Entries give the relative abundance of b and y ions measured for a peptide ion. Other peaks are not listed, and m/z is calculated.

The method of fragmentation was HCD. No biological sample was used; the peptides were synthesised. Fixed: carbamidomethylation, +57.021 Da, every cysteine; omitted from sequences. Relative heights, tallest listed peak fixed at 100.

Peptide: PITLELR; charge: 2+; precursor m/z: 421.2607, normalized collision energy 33
175.1190: 14 = y(1)+;
211.1441: 16 = b(2)+;
288.2030: 22 = y(2)+;
312.1918: 4 = b(3)+;
417.2456: 5 = y(3)+;
530.3297: 13 = y(4)+;
631.3774: 100 = y(5)+;
744.4614: 38 = y(6)+

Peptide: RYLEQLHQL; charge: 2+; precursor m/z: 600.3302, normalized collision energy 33
132.1019: 2 = y(1)+;
260.1605: 13 = y(2)+;
281.6528: 1 = b(4)++;
320.1717: 1 = b(2)+;
345.6821: 3 = b(5)++;
397.2194: 19 = y(3)+;
402.2242: 1 = b(6)++;
433.2558: 4 = b(3)+;
470.7536: 41 = b(7)++;
510.3035: 2 = y(4)+;
534.7829: 44 = b(8)++;
562.2984: 17 = b(4)+;
638.3621: 1 = y(5)+;
690.3569: 39 = b(5)+;
767.4046: 1 = y(6)+;
803.4410: 100 = b(6)+;
880.4887: 1 = y(7)+;
940.4999: 50 = b(7)+;
1043.5520: 1 = y(8)+

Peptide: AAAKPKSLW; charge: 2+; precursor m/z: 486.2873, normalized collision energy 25
143.0815: 32 = b(2)+;
205.0972: 62 = y(1)+;
214.1186: 8 = b(3)+;
318.1812: 10 = y(2)+;
342.2136: 7 = b(4)+;
379.7316: 7 = y(6)++;
384.2423: 18 = b(8)++;
405.2133: 2 = y(3)+;
415.2502: 27 = y(7)++;
450.7687: 30 = y(8)++;
567.3613: 9 = b(6)+;
630.3610: 100 = y(5)+;
654.3933: 9 = b(7)+;
758.4559: 17 = y(6)+;
767.4774: 68 = b(8)+;
829.4930: 38 = y(7)+;
900.5302: 3 = y(8)+

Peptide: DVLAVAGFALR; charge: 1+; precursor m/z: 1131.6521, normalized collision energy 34
175.1190: 72 = y(1)+;
215.1026: 11 = b(2)+;
288.2030: 6 = y(2)+;
328.1867: 35 = b(3)+;
359.2401: 6 = y(3)+;
399.2238: 72 = b(4)+;
498.2922: 28 = b(5)+;
506.3085: 5 = y(4)+;
563.3300: 9 = y(5)+;
569.3293: 13 = b(6)+;
626.3508: 16 = b(7)+;
634.3671: 9 = y(6)+;
733.4355: 6 = y(7)+;
773.4192: 14 = b(8)+;
804.4727: 5 = y(8)+;
844.4564: 9 = b(9)+;
917.5567: 4 = y(9)+;
957.5404: 2 = b(10)+;
1016.6251: 100 = y(10)+

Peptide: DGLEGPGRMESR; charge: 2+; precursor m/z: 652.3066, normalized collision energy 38
173.0557: 4 = b(2)+;
175.1190: 22 = y(1)+;
262.1510: 63 = y(2)+;
286.1397: 15 = b(3)+;
391.1936: 2 = y(3)+;
415.1823: 2 = b(4)+;
416.7083: 5 = y(7)++;
445.2191: 61 = y(8)++;
509.7404: 5 = y(9)++;
522.2341: 12 = y(4)+;
566.2824: 3 = y(10)++;
594.7932: 100 = y(11)++;
782.3792: 4 = b(8)+;
889.4308: 4 = y(8)+;
913.4196: 2 = b(9)+;
1042.4623: 18 = b(10)+;
1129.4943: 3 = b(11)+;
1188.5790: 3 = y(11)+

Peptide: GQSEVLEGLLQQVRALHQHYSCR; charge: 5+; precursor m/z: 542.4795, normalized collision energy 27
175.1190: 1 = y(1)+;
186.0873: 7 = b(2)+;
273.1194: 1 = b(3)+;
361.6556: 2 = y(5)++;
402.1619: 5 = b(4)+;
422.1816: 1 = y(3)+;
425.6849: 2 = y(6)++;
494.2143: 2 = y(7)++;
501.2303: 15 = b(5)+;
518.9284: 7 = y(12)+++;
561.6146: 32 = y(13)+++;
585.2449: 3 = y(4)+;
599.3093: 57 = y(14)+++;
614.3144: 6 = b(6)+;
637.0040: 16 = y(15)+++;
656.0111: 100 = y(16)+++;
699.0253: 62 = y(17)+++;
713.8597: 2 = y(11)++;
722.3039: 4 = y(5)+;
736.7200: 14 = y(18)+++;
769.7428: 5 = y(19)+++;
777.8890: 3 = y(12)++;
800.3785: 3 = b(8)+;
841.9183: 4 = y(13)++;
850.3624: 1 = y(6)+;
898.4603: 3 = y(14)++;
983.5131: 1 = y(16)++

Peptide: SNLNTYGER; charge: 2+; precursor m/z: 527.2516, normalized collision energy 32
175.1190: 11 = y(1)+;
202.0822: 100 = b(2)+;
262.6268: 1 = y(4)++;
304.1616: 2 = y(2)+;
313.1506: 1 = y(5)++;
315.1663: 11 = b(3)+;
361.1830: 28 = y(3)+;
370.1721: 1 = y(6)++;
426.7141: 1 = y(7)++;
429.2092: 2 = b(4)+;
483.7356: 1 = y(8)++;
524.2463: 29 = y(4)+;
530.2569: 1 = b(5)+;
625.2940: 40 = y(5)+;
693.3203: 1 = b(6)+;
739.3369: 63 = y(6)+;
852.4210: 35 = y(7)+;
966.4639: 1 = y(8)+

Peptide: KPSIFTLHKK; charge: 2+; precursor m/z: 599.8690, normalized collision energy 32
147.1128: 64 = y(1)+;
226.1550: 51 = b(2)+;
275.2078: 38 = y(2)+;
412.2667: 25 = y(3)+;
426.2711: 6 = b(4)+;
462.7687: 18 = b(8)++;
526.8162: 74 = b(9)++;
535.8215: 93 = y(9)++;
573.3395: 7 = b(5)+;
626.3984: 6 = y(5)+;
773.4669: 42 = y(6)+;
787.4713: 26 = b(7)+;
886.5509: 17 = y(7)+;
924.5302: 49 = b(8)+;
973.5829: 59 = y(8)+;
1052.6251: 15 = b(9)+;
1070.6357: 100 = y(9)+